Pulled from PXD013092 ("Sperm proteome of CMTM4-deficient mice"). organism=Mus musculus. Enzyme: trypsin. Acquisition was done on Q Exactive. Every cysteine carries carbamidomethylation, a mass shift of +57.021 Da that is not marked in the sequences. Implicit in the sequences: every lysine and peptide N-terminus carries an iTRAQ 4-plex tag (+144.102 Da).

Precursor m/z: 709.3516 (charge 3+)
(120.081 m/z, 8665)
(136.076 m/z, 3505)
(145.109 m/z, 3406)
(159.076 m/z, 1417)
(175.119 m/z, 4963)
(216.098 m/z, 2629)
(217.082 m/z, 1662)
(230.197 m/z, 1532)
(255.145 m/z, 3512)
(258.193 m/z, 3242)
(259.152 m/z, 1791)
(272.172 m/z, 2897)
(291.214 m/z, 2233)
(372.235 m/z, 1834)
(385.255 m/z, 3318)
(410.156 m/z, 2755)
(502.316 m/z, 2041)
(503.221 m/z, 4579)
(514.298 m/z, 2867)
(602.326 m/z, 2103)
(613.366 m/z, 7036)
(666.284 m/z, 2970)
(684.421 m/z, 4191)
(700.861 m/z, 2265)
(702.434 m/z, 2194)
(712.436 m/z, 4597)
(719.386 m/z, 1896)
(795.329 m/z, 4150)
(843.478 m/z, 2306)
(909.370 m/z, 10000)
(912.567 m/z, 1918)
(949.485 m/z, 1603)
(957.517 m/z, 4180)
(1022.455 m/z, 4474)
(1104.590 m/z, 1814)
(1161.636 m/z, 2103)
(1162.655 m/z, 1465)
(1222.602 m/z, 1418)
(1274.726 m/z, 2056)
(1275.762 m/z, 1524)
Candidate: NDEYENLFNMVVEIPR, probability 0.99
PTMs: only the fixed ones; Formula: C91[13C]3H144N23[15N]O30S; Explained intensity: 65%; Cleavages seen: 14 of 15; Protein's organism: Mus musculus; Neutral mass: 2125.033 Da; Order not shown by the fragments: D2-E3
Matched peaks: y1 = 175.119; y2 = 272.172; y3 = 385.255; y4 = 514.298; y5 = 613.366; y6 = 712.436; y7 = 843.478; y8 = 957.517; y9 = 1104.590; b1 = 259.152; b3 = 503.221; b4 = 666.284; b5 = 795.329; b6 = 909.370; b7 = 1022.455; y2-NH3 = 255.145; imm. F = 120.081; imm. Y = 136.076; tag ion = 145.109